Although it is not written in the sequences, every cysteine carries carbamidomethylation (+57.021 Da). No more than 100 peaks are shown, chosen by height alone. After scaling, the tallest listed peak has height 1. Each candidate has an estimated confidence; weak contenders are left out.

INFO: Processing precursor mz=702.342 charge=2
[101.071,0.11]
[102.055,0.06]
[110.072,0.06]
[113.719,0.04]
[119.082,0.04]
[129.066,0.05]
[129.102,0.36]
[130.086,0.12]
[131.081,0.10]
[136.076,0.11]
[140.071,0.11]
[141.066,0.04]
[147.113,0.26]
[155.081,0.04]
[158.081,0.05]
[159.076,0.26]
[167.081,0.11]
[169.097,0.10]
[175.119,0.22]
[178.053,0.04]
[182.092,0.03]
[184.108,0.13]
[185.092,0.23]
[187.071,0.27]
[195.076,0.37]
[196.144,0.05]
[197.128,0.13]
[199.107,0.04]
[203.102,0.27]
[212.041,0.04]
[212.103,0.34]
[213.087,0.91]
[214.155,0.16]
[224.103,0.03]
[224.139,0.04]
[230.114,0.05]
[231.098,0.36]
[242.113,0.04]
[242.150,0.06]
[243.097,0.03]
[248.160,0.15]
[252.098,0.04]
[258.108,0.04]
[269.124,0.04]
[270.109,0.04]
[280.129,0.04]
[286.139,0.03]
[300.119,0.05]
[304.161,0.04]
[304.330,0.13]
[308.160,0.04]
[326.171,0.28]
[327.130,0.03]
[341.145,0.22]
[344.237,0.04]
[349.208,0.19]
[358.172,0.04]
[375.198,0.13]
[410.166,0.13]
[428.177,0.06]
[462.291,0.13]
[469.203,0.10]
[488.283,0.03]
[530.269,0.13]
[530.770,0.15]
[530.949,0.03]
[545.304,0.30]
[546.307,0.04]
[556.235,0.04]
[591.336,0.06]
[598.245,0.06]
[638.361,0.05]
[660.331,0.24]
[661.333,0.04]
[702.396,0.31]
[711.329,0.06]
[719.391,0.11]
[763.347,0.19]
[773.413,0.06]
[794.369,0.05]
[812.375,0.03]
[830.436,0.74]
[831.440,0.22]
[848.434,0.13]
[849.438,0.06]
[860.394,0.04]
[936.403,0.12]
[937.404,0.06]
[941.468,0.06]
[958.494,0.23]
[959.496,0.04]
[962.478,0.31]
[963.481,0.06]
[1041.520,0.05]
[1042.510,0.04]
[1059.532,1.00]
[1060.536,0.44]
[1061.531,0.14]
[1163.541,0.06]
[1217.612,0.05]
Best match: GEGTTQGLDGLAER, probability 0.99
Formula: C56H94N18O24; Monoisotopic mass: 1402.6688 Da; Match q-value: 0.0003
Peak assignments: imm Q (101.071), imm E (102.055), a2 (159.076), y1 (175.119), b2 (187.071), int(GLA) (242.150), int(GLD) (286.139), y2 (304.161), b4-H2O (327.130), y3-NH3 (358.172), y3 (375.198), b5-H2O (428.177), y4 (488.283), y10 2+ (530.269), y10 2+ isotope (530.770), y5 (545.304), y5 isotope (546.307), b6-H2O (556.235), y6 (660.331), y6 isotope (661.333), y7 (773.413), y8 (830.436), y8 isotope (831.440), y9-NH3 (941.468), y9 (958.494), y9 isotope (959.496), y10-NH3 (1042.510), y12 (1217.612)

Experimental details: The digestion used trypsin. The experiment used Q Exactive as its mass spectrometer.